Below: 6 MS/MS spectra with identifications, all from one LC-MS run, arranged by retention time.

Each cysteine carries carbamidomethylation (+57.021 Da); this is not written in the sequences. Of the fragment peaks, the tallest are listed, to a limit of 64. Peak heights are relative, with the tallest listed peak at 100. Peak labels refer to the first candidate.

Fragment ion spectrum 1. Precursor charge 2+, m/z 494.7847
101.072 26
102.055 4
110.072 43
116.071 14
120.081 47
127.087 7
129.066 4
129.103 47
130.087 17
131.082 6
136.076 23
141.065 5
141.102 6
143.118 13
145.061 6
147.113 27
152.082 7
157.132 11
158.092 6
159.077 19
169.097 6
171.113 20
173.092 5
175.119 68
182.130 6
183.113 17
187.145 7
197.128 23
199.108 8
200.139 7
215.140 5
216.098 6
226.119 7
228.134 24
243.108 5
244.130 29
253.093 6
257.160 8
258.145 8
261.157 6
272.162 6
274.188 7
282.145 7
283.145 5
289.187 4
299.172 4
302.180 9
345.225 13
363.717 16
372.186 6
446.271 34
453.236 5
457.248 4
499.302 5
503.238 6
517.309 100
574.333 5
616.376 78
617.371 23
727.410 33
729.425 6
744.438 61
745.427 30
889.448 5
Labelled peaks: imm(Q) = 101.072; internal-VA-CO = 143.118; b2 = 145.061; y1-NH3 = 158.092; internal-VA = 171.113; internal-AT = 173.092; y1 = 175.119; internal-VQ-CO = 200.139; b3-H2O = 226.119; internal-VQ = 228.134; b3 = 244.130; y2-NH3 = 257.160; internal-VAT = 272.162; y2 = 274.188; internal-QVA = 299.172; y3 = 345.225; y7-H2O 2+ = 363.717; b4 = 372.186; y4 = 446.271; y5-H2O = 499.302; y5 = 517.309; y6 = 616.376; y7-NH3 = 727.410; y7 = 744.438
Ranked matches:
1. SGVQVATAVR as its M+1 isotope (0.99)
Modifications: none; Protein match: Thymus-specific serine protease (PHATRDRAFT_50463, B7GE70)

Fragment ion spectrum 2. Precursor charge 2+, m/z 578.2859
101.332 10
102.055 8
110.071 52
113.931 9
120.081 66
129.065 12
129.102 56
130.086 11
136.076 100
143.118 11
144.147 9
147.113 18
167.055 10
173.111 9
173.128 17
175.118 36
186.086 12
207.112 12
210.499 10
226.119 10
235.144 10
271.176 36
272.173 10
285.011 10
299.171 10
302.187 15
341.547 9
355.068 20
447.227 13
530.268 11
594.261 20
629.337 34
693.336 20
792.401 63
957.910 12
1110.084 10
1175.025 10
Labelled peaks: b2 = 129.065; imm(Y) = 136.076; y1 = 175.118; b3 = 186.086; a4 = 271.176; b4 = 299.171; y4 = 447.227; y5-CH4SO = 530.268; y5 = 594.261; y6-CH4SO = 629.337; y6 = 693.336; y7-CH4SO = 792.401
Ranked matches:
1. AGGLYVM(ox)GTNR as its M+1 isotope (0.99)
Modifications: oxidation on M7; Protein match: Protein translocase subunit SecA (secA, B7FNY2)

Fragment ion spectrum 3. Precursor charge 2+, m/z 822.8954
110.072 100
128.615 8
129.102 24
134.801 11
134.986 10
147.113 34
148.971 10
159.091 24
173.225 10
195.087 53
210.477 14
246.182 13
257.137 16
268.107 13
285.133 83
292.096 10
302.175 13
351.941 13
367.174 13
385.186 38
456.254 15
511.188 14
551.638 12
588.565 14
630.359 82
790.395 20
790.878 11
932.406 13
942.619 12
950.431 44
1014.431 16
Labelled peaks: imm(H) = 110.072; y1-H2O = 129.102; y1 = 147.113; imm(W) = 159.091; b2 = 195.087; y2 = 246.182; internal-PTW-H2O = 367.174; internal-PTW = 385.186; b6 = 511.188; y5 = 630.359; p-CH4SO 2+ = 790.395; b10-CH4SO = 950.431; b10 = 1014.431
Ranked matches:
1. HGGSGDM(ox)LKDPTWVK as its M+1 isotope (0.85)
Modifications: oxidation on M7; Protein match: GLNA, glutamine synthase (GLNA, B7G6Q6)

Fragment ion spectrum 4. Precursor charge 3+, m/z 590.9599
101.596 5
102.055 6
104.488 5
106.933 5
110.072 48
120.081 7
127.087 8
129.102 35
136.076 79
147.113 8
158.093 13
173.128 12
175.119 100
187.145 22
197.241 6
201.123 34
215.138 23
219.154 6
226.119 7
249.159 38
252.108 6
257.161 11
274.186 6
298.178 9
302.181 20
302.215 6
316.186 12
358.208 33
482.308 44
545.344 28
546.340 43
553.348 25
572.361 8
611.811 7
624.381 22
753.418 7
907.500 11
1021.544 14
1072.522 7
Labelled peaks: imm(E) = 102.055; imm(H) = 110.072; imm(Y) = 136.076; y1-NH3 = 158.093; y1 = 175.119; a2 = 249.159; internal-HN = 252.108; y4 = 482.308; y5 = 553.348; y11 2+ = 611.811; y6 = 624.381; y7 = 753.418; y9-CH4SO = 907.500; y10-CH4SO = 1021.544
Ranked matches:
1. IYDGVHNAM(ox)EAAPPLR as its M+1 isotope (0.90)
Modifications: oxidation on M9; Protein match: Long-chain acyl-CoA synthetase 3 (U5TRJ3)

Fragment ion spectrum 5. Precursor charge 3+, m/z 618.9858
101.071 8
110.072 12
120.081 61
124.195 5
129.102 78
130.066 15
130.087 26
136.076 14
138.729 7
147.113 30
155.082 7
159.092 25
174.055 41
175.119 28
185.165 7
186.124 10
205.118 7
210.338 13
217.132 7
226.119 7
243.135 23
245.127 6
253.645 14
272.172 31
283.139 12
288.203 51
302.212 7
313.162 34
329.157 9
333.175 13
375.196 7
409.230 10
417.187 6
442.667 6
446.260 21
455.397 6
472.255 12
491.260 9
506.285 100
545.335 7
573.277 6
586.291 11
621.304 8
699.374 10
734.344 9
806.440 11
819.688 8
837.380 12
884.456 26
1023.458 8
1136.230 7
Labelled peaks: imm(Q) = 101.071; imm(F) = 120.081; y1-H2O = 129.102; y2-NH3 2+ = 130.066; y1-NH3 = 130.087; y1 = 147.113; b2 = 186.124; y3 = 333.175; y4 = 446.260; b5 = 472.255; y5 = 545.335; b7 = 734.344; y7 = 806.440
Ranked matches:
1. KGQGTFDADKNFVLGEK as its M+1 isotope (0.99)
Modifications: none; Protein match: Uncharacterized protein (PTTT1_LOCUS5100, A0A8J9T5Q5)

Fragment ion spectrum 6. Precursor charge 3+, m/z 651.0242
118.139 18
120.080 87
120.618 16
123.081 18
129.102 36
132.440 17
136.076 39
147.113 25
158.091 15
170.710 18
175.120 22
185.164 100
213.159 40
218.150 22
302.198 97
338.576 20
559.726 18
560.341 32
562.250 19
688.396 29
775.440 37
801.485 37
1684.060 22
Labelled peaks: y1-H2O = 129.102; imm(Y) = 136.076; y1 = 147.113; a2 = 185.164; b2 = 213.159; y2 = 218.150; y5 = 560.341; y6 = 688.396; y7 = 801.485
Ranked matches:
1. VLYASAAEASSVLQTQIAK as its M+1 isotope (0.90)
Modifications: none; Protein match: Uncharacterized protein (PHATRDRAFT_47811, B7G500)

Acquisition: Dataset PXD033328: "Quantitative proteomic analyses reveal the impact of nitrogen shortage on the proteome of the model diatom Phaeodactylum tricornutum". Origin (species): Phaeodactylum tricornutum. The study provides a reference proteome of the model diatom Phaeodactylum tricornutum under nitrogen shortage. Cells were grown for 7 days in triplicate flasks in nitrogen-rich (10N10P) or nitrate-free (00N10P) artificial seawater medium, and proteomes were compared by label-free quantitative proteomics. Recorded for this sample: strain: Pt1 CCMP2561; material: cells; time: 7 days. The sample was digested using trypsin. MS2 spectra: HCD, acquired on Q Exactive HF.